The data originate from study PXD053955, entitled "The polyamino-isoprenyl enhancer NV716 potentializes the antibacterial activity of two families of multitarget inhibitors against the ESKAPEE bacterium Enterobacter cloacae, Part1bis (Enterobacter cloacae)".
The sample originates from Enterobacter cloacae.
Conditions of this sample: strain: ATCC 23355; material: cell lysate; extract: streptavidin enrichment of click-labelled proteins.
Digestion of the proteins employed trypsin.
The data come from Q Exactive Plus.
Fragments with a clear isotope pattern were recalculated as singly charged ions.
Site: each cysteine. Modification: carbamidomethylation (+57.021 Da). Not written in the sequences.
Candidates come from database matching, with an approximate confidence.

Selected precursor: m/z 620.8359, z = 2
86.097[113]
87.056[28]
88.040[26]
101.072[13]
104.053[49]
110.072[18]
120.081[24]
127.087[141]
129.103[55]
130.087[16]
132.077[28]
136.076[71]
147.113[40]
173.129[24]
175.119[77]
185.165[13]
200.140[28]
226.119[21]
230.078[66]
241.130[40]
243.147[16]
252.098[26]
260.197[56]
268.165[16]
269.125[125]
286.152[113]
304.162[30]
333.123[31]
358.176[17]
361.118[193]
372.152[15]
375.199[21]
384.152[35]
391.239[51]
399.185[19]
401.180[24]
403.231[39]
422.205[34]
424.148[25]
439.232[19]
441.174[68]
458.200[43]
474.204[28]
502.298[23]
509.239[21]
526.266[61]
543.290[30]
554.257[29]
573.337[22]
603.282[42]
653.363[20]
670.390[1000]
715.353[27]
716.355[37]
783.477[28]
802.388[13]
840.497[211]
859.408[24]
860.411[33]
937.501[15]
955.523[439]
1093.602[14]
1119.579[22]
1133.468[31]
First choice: NK[+43.0058]DGIPAVVER, good, 85%
Molecular formula: C52H89N17O18 | Monoisotopic mass: 1239.6571 Da | Order not shown by the fragments: N1-K2
Peak labels: 86.097: imm(L/I), 87.056: a1+, 88.040: imm(D), 175.119: y1+, 268.165: int. GIP, 269.125: b2-NH3+, 286.152: b2+, 304.162: y2+, 384.152: b3-NH3+, 401.180: b3+, 403.231: y3+, 441.174: b4-NH3+, 458.200: b4+, 502.298: y4+, 554.257: b5-NH3+, 573.337: y5+, 653.363: y6-NH3+, 670.390: y6+, 783.477: y7+, 840.497: y8+, 955.523: y9+